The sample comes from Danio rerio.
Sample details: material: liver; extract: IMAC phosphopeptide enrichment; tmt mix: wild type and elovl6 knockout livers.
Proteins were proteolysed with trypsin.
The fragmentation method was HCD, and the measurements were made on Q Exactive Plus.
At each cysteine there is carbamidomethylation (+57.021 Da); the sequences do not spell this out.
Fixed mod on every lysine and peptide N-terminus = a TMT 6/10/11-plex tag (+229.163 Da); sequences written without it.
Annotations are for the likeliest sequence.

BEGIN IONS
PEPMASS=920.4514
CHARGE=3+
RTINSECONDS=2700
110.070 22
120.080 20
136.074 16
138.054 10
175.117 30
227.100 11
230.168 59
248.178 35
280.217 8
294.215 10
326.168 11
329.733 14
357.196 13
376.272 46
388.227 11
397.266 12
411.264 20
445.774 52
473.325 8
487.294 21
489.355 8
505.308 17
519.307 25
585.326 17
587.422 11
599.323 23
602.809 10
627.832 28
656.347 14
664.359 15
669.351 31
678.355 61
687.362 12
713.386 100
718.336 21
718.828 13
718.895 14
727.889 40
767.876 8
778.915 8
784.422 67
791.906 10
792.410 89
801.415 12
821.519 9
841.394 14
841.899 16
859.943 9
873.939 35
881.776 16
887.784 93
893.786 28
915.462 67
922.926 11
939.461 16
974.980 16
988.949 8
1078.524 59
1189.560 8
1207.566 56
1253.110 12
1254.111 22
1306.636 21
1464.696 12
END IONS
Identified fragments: F immonium (120.080), Y immonium (136.074), y1 (175.117), internal PE (227.100), intact tag (230.168), b1++ (294.215), internal PEV (326.168), b2++ (329.733), y6++ (357.196), y3 (388.227), b3++ (411.264), b4-H3PO4++ (445.774), y4 (487.294), b5-H3PO4++ (519.307), b1 (587.422), b6-H3PO4++ (599.323), b7-H3PO4++ (627.832), b8-H3PO4++ (678.355), y6 (713.386), b8-H2O++ (718.336), b8-NH3++ (718.828), b9-H3PO4++ (727.889), b9-H2O++ (767.876), y7 (784.422), b10-H3PO4++ (792.410), b3 (821.519), b10++ (841.394), b10++ M+1 (841.899), b11-H3PO4++ (873.939), precursor-H3PO4+++ (887.784), y8 (915.462), b11++ (922.926), b12-H3PO4++ (939.461), b13-H3PO4++ (974.980), y9 (1078.524), y10-H2O (1189.560), y10 (1207.566), y11 (1306.636), y13 (1464.696)
Top candidate: KAYS[+79.9663]FCGTVEYMAPEVVNR
Match probability: 99%
Modifications: phosphorylation on S4; Molecular formula: C114[13C]8H190N27[15N]2O37PS2; Monoisotopic mass: 2758.3266 Da; Error: +2.1 ppm; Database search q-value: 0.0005; Neutral mass: 2758.332 Da